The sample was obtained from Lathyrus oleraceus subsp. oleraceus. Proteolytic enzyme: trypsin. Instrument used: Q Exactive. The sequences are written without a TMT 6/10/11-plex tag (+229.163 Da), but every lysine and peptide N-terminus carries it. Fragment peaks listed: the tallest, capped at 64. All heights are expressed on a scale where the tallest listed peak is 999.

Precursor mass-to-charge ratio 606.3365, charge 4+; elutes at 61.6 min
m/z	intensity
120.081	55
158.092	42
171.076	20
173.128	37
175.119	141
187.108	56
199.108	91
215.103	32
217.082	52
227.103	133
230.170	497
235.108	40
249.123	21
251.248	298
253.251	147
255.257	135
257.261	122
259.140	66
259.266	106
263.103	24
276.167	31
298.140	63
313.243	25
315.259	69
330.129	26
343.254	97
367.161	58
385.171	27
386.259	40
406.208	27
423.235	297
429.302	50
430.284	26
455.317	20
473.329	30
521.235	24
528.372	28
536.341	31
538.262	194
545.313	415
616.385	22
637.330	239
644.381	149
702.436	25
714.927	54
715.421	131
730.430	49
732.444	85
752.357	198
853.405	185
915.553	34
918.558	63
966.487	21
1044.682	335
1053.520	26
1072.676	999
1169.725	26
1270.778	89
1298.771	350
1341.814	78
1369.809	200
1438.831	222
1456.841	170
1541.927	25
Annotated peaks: {"120.081": "Imm-F", "158.092": "y1-NH3", "175.119": "y1", "187.108": "internal DV-CO", "199.108": "internal PE-CO", "215.103": "internal DV", "217.082": "internal TD", "227.103": "internal PE", "230.170": "intact tag", "235.108": "internal DF-CO", "249.123": "internal FT", "259.140": "y2-NH3", "263.103": "internal DF", "276.167": "y2", "298.140": "internal PEA", "315.259": "a1", "330.129": "internal DVD", "343.254": "b1", "385.171": "internal PEAS", "406.208": "y3-NH3", "423.235": "y3", "429.302": "internal AK", "430.284": "b2", "455.317": "internal KP", "521.235": "y4-NH3", "528.372": "internal VAK", "538.262": "y4", "545.313": "b3", "616.385": "a4", "637.330": "y5", "644.381": "b4", "715.421": "b5", "752.357": "y6", "853.405": "y7", "966.487": "y8", "1044.682": "a6", "1053.520": "y9", "1072.676": "b6", "1169.725": "b7", "1270.778": "a8", "1298.771": "b8", "1341.814": "a9", "1369.809": "b9", "1438.831": "b10-H2O", "1456.841": "b10"}
Call: ISDVAKPEASLTDVDFTR, very high
Mods: only the fixed ones
Molecular formula: C101[13C]8H178N24[15N]2O35
Calculated mass: 2421.3157 Da
Precursor error: +0.5 ppm
Explained intensity: 81%
Bond coverage: 17 of 17
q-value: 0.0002
Measured neutral mass: 2421.317 Da
Order taken from the database: none